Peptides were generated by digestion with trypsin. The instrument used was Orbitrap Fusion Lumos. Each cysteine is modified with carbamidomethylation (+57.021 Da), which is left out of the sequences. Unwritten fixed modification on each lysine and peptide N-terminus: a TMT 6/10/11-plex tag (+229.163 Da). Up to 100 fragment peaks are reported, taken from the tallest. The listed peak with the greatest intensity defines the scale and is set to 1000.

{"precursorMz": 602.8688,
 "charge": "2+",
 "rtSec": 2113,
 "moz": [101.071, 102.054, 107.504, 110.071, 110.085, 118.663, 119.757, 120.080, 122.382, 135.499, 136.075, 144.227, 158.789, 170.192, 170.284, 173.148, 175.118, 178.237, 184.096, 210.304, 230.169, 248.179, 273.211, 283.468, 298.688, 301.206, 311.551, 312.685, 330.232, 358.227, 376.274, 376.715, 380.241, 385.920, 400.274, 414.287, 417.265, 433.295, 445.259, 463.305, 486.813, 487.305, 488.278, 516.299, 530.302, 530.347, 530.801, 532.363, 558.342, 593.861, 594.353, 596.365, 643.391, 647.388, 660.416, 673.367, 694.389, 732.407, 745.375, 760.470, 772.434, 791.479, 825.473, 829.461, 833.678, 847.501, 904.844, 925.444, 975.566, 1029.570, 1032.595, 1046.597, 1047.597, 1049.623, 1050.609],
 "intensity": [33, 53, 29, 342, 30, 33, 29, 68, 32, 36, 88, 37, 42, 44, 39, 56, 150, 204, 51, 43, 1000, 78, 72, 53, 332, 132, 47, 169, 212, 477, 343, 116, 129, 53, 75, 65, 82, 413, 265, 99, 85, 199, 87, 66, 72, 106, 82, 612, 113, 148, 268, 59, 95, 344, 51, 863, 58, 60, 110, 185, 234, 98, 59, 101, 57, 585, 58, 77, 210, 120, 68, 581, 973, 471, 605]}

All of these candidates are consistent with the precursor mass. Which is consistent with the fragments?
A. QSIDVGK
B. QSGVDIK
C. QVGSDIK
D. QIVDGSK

A, namely QSIDVGK.

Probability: 99%
Assigned peaks:
101.071 → Imm-Q
230.169 → intact tag
330.232 → a1+
358.227 → b1+
376.274 → y1+
417.265 → a2+
433.295 → y2+
445.259 → b2+
530.347 → a3+
532.363 → y3+
558.342 → b3+
593.861 → p-H2O++
594.353 → p-NH3++
647.388 → y4+
673.367 → b4+
760.470 → y5+
772.434 → b5+
829.461 → b6+
847.501 → y6+